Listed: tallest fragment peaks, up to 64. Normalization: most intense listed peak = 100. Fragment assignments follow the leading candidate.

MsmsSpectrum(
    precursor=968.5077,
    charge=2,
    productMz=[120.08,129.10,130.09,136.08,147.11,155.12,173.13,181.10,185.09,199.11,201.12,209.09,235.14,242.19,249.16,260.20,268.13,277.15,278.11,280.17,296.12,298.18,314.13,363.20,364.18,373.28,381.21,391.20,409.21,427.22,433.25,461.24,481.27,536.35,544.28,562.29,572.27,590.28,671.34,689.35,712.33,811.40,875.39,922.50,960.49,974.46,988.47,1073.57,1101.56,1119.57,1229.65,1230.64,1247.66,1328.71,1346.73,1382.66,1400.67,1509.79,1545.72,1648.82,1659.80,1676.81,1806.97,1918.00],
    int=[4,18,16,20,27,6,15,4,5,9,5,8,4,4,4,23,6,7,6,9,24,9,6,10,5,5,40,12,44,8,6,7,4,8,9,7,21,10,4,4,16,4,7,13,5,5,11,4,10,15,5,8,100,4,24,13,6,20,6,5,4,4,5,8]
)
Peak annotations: [(147.11, "y1"), (260.20, "y2"), (373.28, "y3"), (536.35, "y4"), (922.50, "y7"), (1247.66, "y10"), (1346.73, "y11"), (1509.79, "y12"), (1806.97, "y15"), (314.13, "b3"), (427.22, "b4"), (590.28, "b5"), (689.35, "b6"), (1400.67, "b12"), (1676.81, "b14"), (129.10, "y1-H2O"), (130.09, "y1-NH3"), (242.19, "y2-H2O"), (1229.65, "y10-H2O"), (1230.64, "y10-NH3"), (1328.71, "y11-H2O"), (209.09, "b2-H2O"), (296.12, "b3-H2O"), (409.21, "b4-H2O"), (572.27, "b5-H2O"), (671.34, "b6-H2O"), (1382.66, "b12-H2O"), (1545.72, "b13-H2O"), (1659.80, "b14-NH3"), (199.11, "a2"), (562.29, "a5"), (1648.82, "a14"), (173.13, "int SL-CO"), (185.09, "int PS"), (201.12, "int SL"), (249.16, "int LY-CO"), (277.15, "int LY"), (280.17, "int PSL-H2O"), (298.18, "int PSL"), (364.18, "int SLY"), (461.24, "int PSLY"), (712.33, "int PIDRDD"), (136.08, "imm. Y")]
Putative peptide: EPSLYVPIDRDDYLLK - confident, 99%
Elemental formula: C89H138N20O28
Precursor error: +1.0 ppm
Explained intensity: 76%
Backbone bonds with an ion: 10 of 15
Measured neutral mass: 1935.001 Da

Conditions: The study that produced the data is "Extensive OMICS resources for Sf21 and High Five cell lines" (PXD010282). Organisms in this study: Spodoptera frugiperda and Trichoplusia ni. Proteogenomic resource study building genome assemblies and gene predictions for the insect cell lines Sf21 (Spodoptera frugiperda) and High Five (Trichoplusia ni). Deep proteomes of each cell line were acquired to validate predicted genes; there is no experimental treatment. Conditions of this sample: strain: Sf21; material: cells; extract: tryptic peptides, high pH reversed-phase prefractionated; method: MaxQuant Andromeda peak list, HCD FTMS. Enzymatic digestion was performed using trypsin. Fragment m/z values are singly charged equivalents where a charge could be assigned, and as recorded otherwise.